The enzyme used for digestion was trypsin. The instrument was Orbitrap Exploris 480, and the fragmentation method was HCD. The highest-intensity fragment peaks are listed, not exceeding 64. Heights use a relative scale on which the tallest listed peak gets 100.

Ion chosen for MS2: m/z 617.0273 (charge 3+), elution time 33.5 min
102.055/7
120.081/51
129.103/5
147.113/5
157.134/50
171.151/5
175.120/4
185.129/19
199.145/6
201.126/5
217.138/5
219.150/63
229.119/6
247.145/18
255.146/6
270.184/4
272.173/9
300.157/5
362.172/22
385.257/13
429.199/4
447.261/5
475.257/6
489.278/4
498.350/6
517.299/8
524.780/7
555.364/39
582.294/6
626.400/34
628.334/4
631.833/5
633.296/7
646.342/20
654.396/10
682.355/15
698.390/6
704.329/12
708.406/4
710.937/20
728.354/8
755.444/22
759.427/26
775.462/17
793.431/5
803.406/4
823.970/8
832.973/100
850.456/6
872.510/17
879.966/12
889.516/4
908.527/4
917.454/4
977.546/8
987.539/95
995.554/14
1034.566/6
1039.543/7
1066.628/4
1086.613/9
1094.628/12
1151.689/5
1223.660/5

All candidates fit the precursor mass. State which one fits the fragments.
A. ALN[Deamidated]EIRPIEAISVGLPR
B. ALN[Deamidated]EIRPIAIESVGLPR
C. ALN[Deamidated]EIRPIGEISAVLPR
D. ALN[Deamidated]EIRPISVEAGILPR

D
Matches among the b and y ions: 14 for A, 14 for B, 15 for C and 20 for D.

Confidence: 99%
Fragment matches:
102.055  imm E
157.134  a2
175.120  y1
185.129  b2
201.126  internal-IS
229.119  internal-LN[Deamidated]
255.146  y2-NH3
272.173  y2
300.157  b3
385.257  y3
429.199  b4
489.278  b9-H2O++
555.364  y5
626.400  y6
654.396  y12++
698.390  b6
710.937  y13++
755.444  y7
775.462  y14++
823.970  y15-H2O++
832.973  y15++
889.516  y16++
908.527  b8
977.546  b9-H2O
995.554  b9
1066.628  a10
1094.628  b10
1151.689  y11
1223.660  b11